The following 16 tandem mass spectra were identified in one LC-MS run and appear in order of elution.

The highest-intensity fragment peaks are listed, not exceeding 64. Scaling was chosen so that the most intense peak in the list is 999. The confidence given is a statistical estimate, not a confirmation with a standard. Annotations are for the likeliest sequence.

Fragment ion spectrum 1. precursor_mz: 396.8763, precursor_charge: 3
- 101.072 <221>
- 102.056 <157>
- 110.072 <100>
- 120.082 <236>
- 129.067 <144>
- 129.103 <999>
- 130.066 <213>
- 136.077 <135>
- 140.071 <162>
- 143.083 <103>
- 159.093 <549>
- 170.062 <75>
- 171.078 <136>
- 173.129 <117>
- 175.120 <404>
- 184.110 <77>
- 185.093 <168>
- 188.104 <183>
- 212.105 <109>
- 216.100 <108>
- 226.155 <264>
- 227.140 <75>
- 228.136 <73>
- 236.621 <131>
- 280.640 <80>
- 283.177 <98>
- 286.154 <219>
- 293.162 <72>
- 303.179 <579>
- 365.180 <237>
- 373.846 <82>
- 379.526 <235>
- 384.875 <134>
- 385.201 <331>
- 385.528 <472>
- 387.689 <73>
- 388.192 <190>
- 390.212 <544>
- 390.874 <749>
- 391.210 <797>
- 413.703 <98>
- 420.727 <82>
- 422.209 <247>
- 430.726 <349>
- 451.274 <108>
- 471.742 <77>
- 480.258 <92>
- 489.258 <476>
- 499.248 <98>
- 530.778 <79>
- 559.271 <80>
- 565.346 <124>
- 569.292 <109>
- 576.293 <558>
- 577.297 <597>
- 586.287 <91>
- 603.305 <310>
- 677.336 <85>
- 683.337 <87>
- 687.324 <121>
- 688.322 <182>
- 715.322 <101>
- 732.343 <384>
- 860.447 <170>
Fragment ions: 175.120 is y1; 303.179 is y2; 489.258 is y3; 603.305 is y4; 732.343 is y5; 860.447 is y6; 430.726 is y6^2; 480.258 is y7^2; 530.778 is y8^2; 286.154 is y2-NH3; 236.621 is y3-NH3^2; 715.322 is y5-NH3; 422.209 is y6-NH3^2; 471.742 is y7-NH3^2; 212.105 is b2-H2O; 569.292 is b5-NH3; 683.337 is b6-NH3; 499.248 is b8-NH3^2; 101.072 is a1; 390.874 is p-H2O^3; 102.056 is Imm-E; 159.093 is Imm-W; 391.210 is p-H2O^3+i
Best match: QTVKENWQR - 99%
Theoretical neutral mass: 1187.6047 Da

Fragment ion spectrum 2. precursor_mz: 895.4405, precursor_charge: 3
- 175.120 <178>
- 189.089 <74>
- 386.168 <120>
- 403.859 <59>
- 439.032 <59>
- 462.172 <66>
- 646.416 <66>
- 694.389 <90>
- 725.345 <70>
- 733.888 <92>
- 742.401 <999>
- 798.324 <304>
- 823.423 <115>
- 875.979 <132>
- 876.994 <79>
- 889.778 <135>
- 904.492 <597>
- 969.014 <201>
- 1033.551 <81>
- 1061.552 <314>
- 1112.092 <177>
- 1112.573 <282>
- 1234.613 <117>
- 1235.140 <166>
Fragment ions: 175.120 is y1; 742.401 is y12^2; 875.979 is y15^2; 904.492 is y16^2; 969.014 is y17^2; 1061.552 is y19^2; 1234.613 is y23^2; 462.172 is b5; 733.888 is y12-NH3^2; 189.089 is a2
Best match: SEGGMTGQEGPAVPPKEEKLSERDR - 90%
Theoretical neutral mass: 2683.2872 Da

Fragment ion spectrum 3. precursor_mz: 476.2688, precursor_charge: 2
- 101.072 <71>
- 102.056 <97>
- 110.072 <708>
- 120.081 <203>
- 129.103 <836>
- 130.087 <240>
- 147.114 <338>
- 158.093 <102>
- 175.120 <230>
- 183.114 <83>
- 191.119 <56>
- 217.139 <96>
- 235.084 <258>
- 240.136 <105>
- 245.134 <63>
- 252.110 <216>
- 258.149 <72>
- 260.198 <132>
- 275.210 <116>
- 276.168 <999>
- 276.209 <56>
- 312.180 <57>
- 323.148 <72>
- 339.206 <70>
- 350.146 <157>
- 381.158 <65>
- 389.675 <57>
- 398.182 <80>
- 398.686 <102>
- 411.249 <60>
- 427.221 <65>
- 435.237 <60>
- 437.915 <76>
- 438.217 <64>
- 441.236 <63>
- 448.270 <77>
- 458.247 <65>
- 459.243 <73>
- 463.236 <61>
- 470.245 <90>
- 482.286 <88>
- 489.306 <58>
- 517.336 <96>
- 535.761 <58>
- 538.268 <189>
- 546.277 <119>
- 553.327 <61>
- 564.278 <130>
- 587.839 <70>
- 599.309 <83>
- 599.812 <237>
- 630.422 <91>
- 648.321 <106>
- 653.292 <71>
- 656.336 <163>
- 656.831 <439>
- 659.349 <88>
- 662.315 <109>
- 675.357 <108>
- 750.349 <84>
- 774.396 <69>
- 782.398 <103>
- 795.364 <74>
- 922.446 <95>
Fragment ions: 147.114 is y1; 489.306 is y4; 350.146 is b3; 463.236 is b4; 564.278 is b5; 129.103 is y1-H2O; 130.087 is y1-NH3; 258.149 is y2-NH3; 546.277 is b5-H2O; 659.349 is b6-H2O; 435.237 is a4; 101.072 is Imm-Q; 110.072 is Imm-H
Best match: (pyro)-QTHLTIQK - 98%
Theoretical neutral mass: 950.5185 Da

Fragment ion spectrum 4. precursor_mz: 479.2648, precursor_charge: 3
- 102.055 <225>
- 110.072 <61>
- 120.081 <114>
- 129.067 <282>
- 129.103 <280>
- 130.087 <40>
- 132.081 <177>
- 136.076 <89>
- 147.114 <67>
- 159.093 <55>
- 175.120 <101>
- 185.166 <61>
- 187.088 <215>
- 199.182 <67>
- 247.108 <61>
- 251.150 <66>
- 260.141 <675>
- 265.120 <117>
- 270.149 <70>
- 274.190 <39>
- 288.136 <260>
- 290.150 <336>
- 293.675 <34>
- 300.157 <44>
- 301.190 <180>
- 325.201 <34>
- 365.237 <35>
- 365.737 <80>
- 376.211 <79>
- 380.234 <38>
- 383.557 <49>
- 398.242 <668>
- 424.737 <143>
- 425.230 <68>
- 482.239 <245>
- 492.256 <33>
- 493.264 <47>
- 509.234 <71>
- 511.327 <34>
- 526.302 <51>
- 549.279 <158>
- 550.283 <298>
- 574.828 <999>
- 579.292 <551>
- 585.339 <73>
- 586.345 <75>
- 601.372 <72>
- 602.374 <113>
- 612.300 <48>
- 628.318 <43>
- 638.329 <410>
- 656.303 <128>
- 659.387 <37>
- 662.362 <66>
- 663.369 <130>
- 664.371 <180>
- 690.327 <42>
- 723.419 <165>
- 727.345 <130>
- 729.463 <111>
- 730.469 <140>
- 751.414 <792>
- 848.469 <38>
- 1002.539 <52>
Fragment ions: 147.114 is y1; 301.190 is y3; 398.242 is y4; 511.327 is y5; 526.302 is y10^2; 574.828 is y11^2; 383.557 is y11^3; 288.136 is b2; 129.103 is y1-H2O; 130.087 is y1-NH3; 380.234 is y4-H2O; 260.141 is a2; 325.201 is internal PAR; 638.329 is internal PARPSE; 102.055 is Imm-E; 159.093 is Imm-W
Best match: TWPARPSEIPPGK - 99%
Theoretical neutral mass: 1434.7619 Da
Another precursor seems to contribute: IHEEFAEPGSYR (3+, m/z 478.90): 175.120 is y1; 251.150 is b2; 482.239 is y4; 509.234 is b4; 579.292 is y5; 656.303 is b5; 727.345 is b6

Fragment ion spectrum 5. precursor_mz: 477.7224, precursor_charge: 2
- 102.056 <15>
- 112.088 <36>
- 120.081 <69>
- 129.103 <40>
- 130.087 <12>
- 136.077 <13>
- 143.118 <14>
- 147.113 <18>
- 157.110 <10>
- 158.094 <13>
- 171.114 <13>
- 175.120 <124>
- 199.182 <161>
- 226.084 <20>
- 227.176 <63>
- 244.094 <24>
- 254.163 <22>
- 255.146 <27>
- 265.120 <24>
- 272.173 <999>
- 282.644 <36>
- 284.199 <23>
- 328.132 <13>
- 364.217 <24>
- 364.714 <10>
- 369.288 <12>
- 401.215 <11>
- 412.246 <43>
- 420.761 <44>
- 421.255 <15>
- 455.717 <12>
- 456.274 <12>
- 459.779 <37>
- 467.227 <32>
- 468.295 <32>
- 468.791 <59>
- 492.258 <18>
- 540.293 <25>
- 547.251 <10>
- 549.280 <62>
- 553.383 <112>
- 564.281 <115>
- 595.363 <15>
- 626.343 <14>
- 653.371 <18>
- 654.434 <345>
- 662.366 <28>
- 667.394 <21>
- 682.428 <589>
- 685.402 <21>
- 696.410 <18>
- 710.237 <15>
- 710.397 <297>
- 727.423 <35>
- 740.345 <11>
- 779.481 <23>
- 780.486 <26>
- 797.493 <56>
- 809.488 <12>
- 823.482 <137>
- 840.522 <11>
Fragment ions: 175.120 is y1; 467.227 is y3; 564.281 is y4; 282.644 is y4^2; 244.094 is b2; 157.110 is y1-H2O; 158.094 is y1-NH3; 547.251 is y4-NH3; 226.084 is b2-H2O; 102.056 is a1; 112.088 is Imm-R-NH3; 120.081 is Imm-F; 136.077 is Imm-Y
Best match: ENFPYER - 90%
Theoretical neutral mass: 953.4243 Da
Another precursor seems to contribute: ILGLREPR (2+, m/z 477.30): 227.176 is b2; 272.173 is y2; 284.199 is b3; 401.215 is y3; 553.383 is b5; 682.428 is b6; 727.423 is y6; 779.481 is b7

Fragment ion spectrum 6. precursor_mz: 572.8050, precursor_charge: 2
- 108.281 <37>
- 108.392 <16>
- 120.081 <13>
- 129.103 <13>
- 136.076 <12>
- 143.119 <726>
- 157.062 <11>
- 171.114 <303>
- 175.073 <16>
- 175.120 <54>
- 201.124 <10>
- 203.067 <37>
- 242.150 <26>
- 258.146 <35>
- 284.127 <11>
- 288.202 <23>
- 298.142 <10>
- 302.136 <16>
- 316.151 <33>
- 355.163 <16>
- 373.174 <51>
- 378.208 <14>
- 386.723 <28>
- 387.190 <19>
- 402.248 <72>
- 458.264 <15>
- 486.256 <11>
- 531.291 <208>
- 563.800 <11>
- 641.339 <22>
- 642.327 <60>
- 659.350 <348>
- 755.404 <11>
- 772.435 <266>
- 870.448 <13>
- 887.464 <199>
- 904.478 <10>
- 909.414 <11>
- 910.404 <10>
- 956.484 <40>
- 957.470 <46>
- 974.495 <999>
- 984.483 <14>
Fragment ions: 175.120 is y1; 288.202 is y2; 402.248 is y3; 531.291 is y4; 659.350 is y5; 772.435 is y6; 386.723 is y6^2; 887.464 is y7; 974.495 is y8; 171.114 is b2; 258.146 is b3; 373.174 is b4; 486.256 is b5; 641.339 is y5-H2O; 642.327 is y5-NH3; 755.404 is y6-NH3; 378.208 is y6-NH3^2; 956.484 is y8-H2O; 957.470 is y8-NH3; 355.163 is b4-H2O; 143.119 is a2; 458.264 is a5; 563.800 is p-H2O^2; 175.073 is internal SD-CO; 203.067 is internal SD; 242.150 is internal LQ; 284.127 is internal VSD-H2O; 298.142 is internal SDL-H2O; 302.136 is internal VSD; 316.151 is internal SDL
Best match: AVSDLQENLR - 99%
Theoretical neutral mass: 1143.5884 Da

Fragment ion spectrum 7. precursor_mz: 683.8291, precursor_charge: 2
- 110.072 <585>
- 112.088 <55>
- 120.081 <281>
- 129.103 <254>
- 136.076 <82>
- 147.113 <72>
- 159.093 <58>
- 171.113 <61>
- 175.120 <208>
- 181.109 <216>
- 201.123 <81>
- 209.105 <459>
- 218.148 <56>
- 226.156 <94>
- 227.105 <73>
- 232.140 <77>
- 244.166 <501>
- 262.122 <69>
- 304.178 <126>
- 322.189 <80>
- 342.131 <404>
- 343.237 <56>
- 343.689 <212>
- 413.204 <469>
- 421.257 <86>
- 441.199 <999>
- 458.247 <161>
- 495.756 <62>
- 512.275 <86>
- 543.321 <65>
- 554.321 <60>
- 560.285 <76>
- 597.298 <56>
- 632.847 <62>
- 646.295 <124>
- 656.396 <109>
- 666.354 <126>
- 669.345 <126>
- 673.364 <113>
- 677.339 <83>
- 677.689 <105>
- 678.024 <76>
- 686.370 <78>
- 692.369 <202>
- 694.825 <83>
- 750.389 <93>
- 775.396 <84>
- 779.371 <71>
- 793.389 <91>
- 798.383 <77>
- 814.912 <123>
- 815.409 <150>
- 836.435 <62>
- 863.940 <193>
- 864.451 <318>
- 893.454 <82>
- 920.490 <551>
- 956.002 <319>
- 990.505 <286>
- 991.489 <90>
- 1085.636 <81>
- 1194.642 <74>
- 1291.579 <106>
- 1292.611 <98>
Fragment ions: 175.120 is y1; 232.140 is y2; 560.285 is y5; 673.364 is y6; 836.435 is y7; 893.454 is y8; 990.505 is y9; 495.756 is y9^2; 262.122 is b2; 112.088 is Imm-R-NH3; 120.081 is Imm-F; 136.076 is Imm-Y
Best match: FNDPGYLNVDGR - 90%
Theoretical neutral mass: 1365.6313 Da

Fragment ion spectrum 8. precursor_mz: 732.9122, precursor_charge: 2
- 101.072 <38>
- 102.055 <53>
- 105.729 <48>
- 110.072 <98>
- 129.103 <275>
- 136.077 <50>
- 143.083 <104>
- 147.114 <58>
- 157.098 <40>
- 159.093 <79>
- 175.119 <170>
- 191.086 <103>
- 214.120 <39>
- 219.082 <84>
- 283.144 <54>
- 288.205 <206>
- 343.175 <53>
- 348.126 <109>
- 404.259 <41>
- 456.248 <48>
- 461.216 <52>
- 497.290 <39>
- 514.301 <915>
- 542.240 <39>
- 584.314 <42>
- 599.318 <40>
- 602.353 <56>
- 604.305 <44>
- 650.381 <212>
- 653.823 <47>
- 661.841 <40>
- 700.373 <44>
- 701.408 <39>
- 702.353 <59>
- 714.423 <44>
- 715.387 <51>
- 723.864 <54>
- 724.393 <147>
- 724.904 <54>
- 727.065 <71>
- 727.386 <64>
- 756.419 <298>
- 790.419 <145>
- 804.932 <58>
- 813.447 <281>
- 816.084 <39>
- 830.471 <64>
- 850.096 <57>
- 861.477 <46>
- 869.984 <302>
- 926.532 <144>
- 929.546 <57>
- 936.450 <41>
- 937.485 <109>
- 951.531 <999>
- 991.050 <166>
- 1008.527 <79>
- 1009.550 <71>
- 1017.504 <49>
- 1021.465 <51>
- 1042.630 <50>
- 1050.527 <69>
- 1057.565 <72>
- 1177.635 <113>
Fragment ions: 175.119 is y1; 288.205 is y2; 514.301 is y4; 700.373 is y6; 813.447 is y7; 1009.550 is y9; 343.175 is b3; 456.248 is b4; 951.531 is b9; 1177.635 is b11; 724.393 is p-NH3^2; 102.055 is Imm-E
Best match: RGEIPVLADPELR - 90%
Theoretical neutral mass: 1463.8096 Da

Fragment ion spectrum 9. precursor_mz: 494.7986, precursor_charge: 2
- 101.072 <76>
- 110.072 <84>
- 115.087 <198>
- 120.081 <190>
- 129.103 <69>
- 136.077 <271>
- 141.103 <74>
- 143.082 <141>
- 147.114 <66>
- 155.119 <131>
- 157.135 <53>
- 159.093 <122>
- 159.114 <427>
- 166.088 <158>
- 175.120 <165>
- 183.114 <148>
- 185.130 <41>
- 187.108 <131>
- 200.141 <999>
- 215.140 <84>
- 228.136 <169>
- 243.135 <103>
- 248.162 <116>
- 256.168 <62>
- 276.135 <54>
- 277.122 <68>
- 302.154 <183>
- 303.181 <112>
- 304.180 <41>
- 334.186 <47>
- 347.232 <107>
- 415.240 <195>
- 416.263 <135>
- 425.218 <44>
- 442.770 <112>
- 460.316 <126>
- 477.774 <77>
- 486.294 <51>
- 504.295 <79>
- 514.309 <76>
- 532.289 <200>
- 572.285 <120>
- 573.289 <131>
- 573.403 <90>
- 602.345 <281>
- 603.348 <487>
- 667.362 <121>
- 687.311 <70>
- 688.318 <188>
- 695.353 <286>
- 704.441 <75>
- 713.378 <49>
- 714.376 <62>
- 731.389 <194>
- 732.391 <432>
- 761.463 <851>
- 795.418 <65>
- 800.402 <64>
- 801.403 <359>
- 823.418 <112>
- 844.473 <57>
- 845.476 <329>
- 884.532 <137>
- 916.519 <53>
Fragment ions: 147.114 is y1; 248.162 is y2; 347.232 is y3; 460.316 is y4; 573.403 is y5; 704.441 is y6; 761.463 is y7; 228.136 is b2; 129.103 is y1-H2O; 200.141 is a2; 302.154 is internal IGM; 415.240 is internal IGML
Best match: NIGMLLVTK - 99%
Theoretical neutral mass: 987.5787 Da
Another precursor seems to contribute: AALEWLQR (2+, m/z 493.78): 143.082 is b2; 175.120 is y1; 256.168 is b3; 303.181 is y2; 416.263 is y3; 602.345 is y4; 731.389 is y5; 844.473 is y6

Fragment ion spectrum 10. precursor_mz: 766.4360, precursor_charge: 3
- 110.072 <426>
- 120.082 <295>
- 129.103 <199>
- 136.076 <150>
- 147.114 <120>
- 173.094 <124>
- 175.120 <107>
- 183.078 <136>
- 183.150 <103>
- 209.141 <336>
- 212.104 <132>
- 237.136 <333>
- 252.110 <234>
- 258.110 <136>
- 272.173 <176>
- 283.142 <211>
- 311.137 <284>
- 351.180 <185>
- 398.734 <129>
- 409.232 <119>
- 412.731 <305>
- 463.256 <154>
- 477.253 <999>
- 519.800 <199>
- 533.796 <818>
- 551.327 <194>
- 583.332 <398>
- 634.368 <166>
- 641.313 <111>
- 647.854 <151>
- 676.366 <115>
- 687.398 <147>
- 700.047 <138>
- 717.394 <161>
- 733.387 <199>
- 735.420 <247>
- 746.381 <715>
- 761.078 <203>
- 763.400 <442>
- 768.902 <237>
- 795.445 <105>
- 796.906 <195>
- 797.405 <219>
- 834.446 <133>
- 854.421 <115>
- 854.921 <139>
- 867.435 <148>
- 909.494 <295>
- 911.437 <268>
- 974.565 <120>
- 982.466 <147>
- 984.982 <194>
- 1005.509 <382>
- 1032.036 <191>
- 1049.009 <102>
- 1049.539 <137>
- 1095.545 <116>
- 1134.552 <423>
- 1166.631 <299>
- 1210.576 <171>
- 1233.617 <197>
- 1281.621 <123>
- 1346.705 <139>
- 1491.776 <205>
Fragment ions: 175.120 is y1; 272.173 is y2; 409.232 is y3; 795.445 is y7; 909.494 is y8; 1166.631 is y11; 252.110 is b2; 351.180 is b3; 634.368 is b6; 735.420 is b7; 110.072 is Imm-H
Best match: NHVLGITPISVGSLNSSLVHPR - 90%
Theoretical neutral mass: 2296.2652 Da
Another precursor seems to contribute: HVLHTVHELVEGNAPDYQIK (3+, m/z 767.07): 147.114 is y1; 237.136 is b2; 687.398 is b6; 763.400 is y6; 1005.509 is y9; 1134.552 is y10; 1233.617 is y11; 1346.705 is y12

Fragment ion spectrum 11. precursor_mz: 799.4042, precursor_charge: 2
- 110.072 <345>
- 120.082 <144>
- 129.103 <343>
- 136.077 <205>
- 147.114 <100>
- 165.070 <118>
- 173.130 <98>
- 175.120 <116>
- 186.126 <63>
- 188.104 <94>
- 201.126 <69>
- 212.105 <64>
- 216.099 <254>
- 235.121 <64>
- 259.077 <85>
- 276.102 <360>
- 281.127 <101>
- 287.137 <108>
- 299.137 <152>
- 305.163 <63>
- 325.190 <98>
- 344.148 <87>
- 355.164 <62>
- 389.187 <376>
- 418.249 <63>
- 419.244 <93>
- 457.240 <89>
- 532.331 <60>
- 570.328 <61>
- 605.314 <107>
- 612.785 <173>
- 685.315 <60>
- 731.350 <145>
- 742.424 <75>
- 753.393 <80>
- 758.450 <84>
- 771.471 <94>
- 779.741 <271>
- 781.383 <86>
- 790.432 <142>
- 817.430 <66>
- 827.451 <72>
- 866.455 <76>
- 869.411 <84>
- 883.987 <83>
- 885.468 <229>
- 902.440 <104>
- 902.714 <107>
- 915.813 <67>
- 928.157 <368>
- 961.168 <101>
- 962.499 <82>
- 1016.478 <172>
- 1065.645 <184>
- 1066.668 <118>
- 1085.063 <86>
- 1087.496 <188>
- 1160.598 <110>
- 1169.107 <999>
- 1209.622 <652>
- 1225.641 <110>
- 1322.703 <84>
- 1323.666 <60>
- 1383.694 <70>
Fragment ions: 147.114 is y1; 570.328 is y4; 1209.622 is y10; 605.314 is y10^2; 1322.703 is y11; 276.102 is b2; 389.187 is b3; 129.103 is y1-H2O; 212.105 is b2-CH4SO; 259.077 is b2-NH3; 325.190 is b3-CH4SO; 344.148 is internal EDV; 355.164 is internal PQE; 120.082 is Imm-F; 136.077 is Imm-Y
Best match: M(ox)QLPQEDVALFYK - 90%
Theoretical neutral mass: 1596.7858 Da

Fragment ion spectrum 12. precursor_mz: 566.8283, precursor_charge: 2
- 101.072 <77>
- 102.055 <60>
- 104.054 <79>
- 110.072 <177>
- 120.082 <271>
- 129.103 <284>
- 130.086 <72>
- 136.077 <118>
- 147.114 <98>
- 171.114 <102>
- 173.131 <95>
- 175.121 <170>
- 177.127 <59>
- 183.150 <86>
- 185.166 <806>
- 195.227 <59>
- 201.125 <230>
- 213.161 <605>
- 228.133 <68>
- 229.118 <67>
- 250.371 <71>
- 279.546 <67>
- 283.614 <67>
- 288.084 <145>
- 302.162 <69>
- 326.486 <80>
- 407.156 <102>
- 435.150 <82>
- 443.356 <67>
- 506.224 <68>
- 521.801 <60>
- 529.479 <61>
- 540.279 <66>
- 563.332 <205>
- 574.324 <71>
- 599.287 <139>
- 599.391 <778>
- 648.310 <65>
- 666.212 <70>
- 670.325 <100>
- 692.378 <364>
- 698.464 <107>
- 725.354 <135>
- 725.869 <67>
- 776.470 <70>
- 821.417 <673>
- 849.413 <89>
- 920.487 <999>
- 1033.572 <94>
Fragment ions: 175.121 is y1; 563.332 is y4; 692.378 is y5; 821.417 is y6; 920.487 is y7; 1033.572 is y8; 213.161 is b2; 185.166 is a2; 201.125 is internal VE-CO; 229.118 is internal VE; 101.072 is Imm-Q; 102.055 is Imm-E; 120.082 is Imm-F
Best match: VLVEELFQR - 99%
Theoretical neutral mass: 1131.6288 Da

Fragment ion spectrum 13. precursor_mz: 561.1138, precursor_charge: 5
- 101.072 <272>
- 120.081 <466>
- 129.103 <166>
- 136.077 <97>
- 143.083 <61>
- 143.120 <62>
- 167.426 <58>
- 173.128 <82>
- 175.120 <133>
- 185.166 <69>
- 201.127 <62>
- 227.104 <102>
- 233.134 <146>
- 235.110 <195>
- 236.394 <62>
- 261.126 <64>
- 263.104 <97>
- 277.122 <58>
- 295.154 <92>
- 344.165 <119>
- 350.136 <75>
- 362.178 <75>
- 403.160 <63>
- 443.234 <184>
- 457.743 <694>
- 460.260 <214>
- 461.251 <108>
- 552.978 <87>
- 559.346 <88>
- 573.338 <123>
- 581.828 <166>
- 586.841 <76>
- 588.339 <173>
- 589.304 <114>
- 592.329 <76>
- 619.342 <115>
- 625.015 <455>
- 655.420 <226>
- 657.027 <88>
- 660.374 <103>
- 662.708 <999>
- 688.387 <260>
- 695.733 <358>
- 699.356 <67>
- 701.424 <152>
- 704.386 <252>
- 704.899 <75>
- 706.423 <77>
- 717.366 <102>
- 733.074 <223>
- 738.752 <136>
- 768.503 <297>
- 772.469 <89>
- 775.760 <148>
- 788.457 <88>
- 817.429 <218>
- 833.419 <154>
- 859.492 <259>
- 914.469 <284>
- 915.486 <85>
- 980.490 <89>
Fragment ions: 175.120 is y1; 660.374 is y5; 788.457 is y6; 625.015 is y16^3; 662.708 is y17^3; 695.733 is y18^3; 261.126 is b2; 362.178 is b3; 461.251 is b4; 589.304 is b5; 717.366 is b6; 915.486 is b16^2; 344.165 is b3-H2O; 443.234 is b4-H2O; 699.356 is b6-H2O; 233.134 is a2; 101.072 is Imm-Q
Best match: M(ox)ITVQQVITDRDTLAQALKDKIER - 99%
Theoretical neutral mass: 2800.5117 Da
Another precursor seems to contribute: KVGLSLGLPEEVVWR (3+, m/z 561.33): 655.420 is b7; 688.387 is y5; 768.503 is b8; 817.429 is y6

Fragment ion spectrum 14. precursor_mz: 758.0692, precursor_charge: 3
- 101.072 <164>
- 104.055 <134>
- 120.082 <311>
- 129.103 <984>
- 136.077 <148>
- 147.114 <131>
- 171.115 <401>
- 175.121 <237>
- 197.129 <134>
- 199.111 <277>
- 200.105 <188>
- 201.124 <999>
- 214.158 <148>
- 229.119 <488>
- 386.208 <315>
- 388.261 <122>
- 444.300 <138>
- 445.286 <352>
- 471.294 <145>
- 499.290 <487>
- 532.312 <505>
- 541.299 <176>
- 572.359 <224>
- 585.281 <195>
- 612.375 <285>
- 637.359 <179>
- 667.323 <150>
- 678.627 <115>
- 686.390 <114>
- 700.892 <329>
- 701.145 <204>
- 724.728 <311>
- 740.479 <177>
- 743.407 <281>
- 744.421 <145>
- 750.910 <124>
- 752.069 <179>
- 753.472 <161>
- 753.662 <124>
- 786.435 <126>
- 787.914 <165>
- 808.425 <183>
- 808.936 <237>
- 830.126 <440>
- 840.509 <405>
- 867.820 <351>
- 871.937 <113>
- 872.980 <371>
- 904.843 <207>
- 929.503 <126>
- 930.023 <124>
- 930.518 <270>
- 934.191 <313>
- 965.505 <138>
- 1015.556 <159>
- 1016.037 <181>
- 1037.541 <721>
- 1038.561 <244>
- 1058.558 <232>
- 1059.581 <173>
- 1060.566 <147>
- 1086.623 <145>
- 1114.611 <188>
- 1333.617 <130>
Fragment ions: 147.114 is y1; 753.472 is y7; 840.509 is y8; 1086.623 is y10; 1037.541 is y19^2; 199.111 is b2; 1333.617 is b12; 667.323 is b12^2; 129.103 is y1-H2O; 585.281 is b11-NH3^2; 171.115 is a2; 752.069 is p-H2O^3; 120.082 is Imm-F
Best match: TPPAERNDFSAFVSALHTALK - 90%
Theoretical neutral mass: 2271.1648 Da

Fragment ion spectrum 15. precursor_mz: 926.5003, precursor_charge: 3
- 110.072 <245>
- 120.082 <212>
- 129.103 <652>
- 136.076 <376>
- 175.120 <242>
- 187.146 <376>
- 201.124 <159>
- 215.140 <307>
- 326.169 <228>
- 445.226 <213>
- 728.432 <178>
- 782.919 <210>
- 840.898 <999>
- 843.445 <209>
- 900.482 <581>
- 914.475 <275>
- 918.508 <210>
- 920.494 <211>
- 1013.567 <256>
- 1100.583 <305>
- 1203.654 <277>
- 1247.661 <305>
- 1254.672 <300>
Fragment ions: 175.120 is y1; 728.432 is y6; 900.482 is y8; 1013.567 is y9; 1100.583 is y10; 215.140 is b2; 445.226 is b4; 782.919 is b14^2; 326.169 is b3-H2O; 187.146 is a2; 920.494 is p-H2O^3; 201.124 is internal TV; 136.076 is Imm-Y
Best match: TLETVTVEGEKLTYLSLGDLTPIER - 90%
Theoretical neutral mass: 2776.4746 Da

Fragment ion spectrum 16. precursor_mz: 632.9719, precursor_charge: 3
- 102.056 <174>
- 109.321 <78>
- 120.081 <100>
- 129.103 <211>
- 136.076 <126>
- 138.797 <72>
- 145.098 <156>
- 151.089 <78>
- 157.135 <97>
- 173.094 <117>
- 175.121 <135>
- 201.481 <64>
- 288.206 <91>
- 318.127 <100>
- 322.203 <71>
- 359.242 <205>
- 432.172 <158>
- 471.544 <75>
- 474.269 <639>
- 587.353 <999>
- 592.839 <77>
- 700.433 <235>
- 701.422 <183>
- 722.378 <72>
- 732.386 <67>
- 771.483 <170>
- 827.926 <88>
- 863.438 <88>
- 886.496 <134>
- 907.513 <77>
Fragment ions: 175.121 is y1; 288.206 is y2; 359.242 is y3; 474.269 is y4; 587.353 is y5; 700.433 is y6; 771.483 is y7; 886.496 is y8; 318.127 is b2; 432.172 is b3; 102.056 is Imm-E; 136.076 is Imm-Y
Best match: MWNYASEEDAILDALR - 99%
Theoretical neutral mass: 1895.8724 Da

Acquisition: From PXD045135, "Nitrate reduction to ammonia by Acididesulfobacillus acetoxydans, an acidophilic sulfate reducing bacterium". The sample under study is from Acididesulfobacillus acetoxydans. Sample details: strain: DSM 29876; material: cells; medium: anoxic basal medium with glycerol and yeast extract; time: mid-exponential phase; treatment: nitrate as electron acceptor (20 mM nitrate). Enzymatic digestion was performed using trypsin. The fragmentation method was HCD, and the measurements were made on Orbitrap Exploris 480.